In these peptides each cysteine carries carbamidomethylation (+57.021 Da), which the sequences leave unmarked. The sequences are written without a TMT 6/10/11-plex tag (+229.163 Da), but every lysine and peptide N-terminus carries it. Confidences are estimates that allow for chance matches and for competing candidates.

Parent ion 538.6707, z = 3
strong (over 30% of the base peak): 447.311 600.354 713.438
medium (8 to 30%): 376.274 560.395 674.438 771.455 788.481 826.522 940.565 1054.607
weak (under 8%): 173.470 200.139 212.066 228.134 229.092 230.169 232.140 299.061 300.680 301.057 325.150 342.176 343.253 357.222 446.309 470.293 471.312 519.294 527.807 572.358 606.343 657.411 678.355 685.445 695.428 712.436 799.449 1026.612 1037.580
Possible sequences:
1. IQELINNIAK [firm]
Mods: only the fixed ones | Calculated monoisotopic mass: 1612.9918 Da | Mass error: -0.9 ppm | Bond coverage: 9 of 9 | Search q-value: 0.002 | Measured neutral mass: 1612.990 Da | Peptide ends: one end was not made by the enzyme | Order taken from the database: none
Fragment ions: 200.139: internal-IN-CO, 228.134: internal-IN, 229.092: internal-NN, 230.169: whole tag, 342.176: internal-INN, 343.253: b_1, 376.274: y_1, 447.311: y_2, 471.312: b_2, 560.395: y_3, 600.354: b_3, 657.411: y_4-NH3, 674.438: y_4, 685.445: a_4, 695.428: b_4-H2O, 713.438: b_4, 771.455: y_5-NH3, 788.481: y_5, 826.522: b_5, 940.565: b_6, 1026.612: a_7, 1037.580: b_7-NH3, 1054.607: b_7

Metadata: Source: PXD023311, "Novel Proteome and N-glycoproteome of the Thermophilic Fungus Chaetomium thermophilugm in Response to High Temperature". Organism of origin: Thermochaetoides thermophila. The sample: strain: CGMCC 3.17990; material: mycelium; medium: CCM medium; time: 3 days growth; temperature: 30, 50 and 55 °C mixed in one TMT set; fraction: 5. Digestion was done with trypsin. Run on Q Exactive Plus, fragmented with HCD.